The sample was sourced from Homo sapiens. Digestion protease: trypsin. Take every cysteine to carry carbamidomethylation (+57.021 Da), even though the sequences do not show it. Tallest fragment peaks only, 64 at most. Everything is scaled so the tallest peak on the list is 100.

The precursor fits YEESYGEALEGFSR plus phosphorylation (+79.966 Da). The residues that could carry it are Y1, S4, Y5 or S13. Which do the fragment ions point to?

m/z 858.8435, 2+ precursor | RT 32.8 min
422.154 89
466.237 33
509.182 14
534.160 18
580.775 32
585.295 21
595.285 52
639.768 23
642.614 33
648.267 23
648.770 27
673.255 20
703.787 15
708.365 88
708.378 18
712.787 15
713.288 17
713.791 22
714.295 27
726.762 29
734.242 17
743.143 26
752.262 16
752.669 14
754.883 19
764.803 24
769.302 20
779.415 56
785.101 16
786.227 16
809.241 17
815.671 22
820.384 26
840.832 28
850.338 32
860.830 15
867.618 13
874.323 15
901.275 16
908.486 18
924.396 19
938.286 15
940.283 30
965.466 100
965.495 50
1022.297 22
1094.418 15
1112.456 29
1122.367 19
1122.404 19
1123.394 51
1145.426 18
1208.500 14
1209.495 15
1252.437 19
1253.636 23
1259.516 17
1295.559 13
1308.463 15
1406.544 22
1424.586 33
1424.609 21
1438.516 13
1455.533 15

site: Y5 | peptide: YEESY[Phospho]GEALEGFSR. b4 at 509.182 and y10 at 1208.500 will fit Y5 but will not fit S4. Y5, not Y1, is consistent with b3 at 422.154, y11++ at 648.267 and y12 at 1424.586. y6 at 708.365, y7 at 779.415 and y9 at 965.466: consistent with Y5, not with S13.

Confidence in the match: confident, 99%
Interpreted peaks:
ion	m/z
y9	965.47
b3	422.15
y6	708.37
y7	779.42
y5	595.29
y12	1424.59
y4	466.24
precursor-NH3++	850.34
y12++ 13C3	714.30
y11++ 13C	648.77
y11++	648.27
y12++ 13C2	713.79
y12-H2O	1406.54
b9	1122.40
y12++ 13C	713.29
b6	809.24
y10 13C	1209.50
b11	1308.46
y12++	712.79
y12-H2O++	703.79
b7	938.29
b12	1455.53
y10	1208.50
b4	509.18